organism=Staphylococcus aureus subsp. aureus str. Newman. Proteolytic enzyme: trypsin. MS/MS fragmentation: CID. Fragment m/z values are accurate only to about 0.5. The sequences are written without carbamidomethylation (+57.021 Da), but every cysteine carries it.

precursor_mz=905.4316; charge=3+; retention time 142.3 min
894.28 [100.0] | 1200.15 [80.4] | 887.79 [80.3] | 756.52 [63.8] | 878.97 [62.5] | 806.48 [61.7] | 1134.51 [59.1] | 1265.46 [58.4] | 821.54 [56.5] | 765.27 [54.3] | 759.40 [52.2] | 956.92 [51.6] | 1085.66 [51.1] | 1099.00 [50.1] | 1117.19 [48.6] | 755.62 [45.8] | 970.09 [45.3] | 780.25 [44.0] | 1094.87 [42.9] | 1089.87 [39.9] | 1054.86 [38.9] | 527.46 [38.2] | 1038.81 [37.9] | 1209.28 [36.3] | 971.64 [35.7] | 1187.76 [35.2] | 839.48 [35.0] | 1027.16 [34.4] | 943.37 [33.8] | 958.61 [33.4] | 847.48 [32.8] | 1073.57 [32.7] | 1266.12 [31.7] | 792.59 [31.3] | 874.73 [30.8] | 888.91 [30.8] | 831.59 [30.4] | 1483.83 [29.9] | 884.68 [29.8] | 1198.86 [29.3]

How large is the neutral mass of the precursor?
2713.273 Da, calculated as (m/z − 1.00728) × 3.

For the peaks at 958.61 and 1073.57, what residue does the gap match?
The separation is 114.96, consistent with aspartate (D) at residue mass 115.03.

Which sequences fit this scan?
NAIMTDIAQDITNDLNSEDIENVR[+10.0083] (very strong)

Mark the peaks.
y4 = 527.46 | y6 = 755.62 | y7 = 884.68 | y8 = 971.64 | y9 = 1085.66 | y10 = 1198.86 | y13++ = 765.27 | y14++ = 821.54 | y15++ = 878.97 | y16++ = 943.37 | y22++ = 1265.46 | b9 = 958.61 | b10 = 1073.57 | b20++ = 1094.87

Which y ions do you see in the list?
y4, y6, y7, y8, y9, y10, y13, y14, y15, y16 and y22.

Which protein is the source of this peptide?
HTH-type transcriptional regulator TcaR (tcaR, A6QJJ8), residues 111 to 134.

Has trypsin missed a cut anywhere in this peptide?
It has none.

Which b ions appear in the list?
b9, b10 and b20.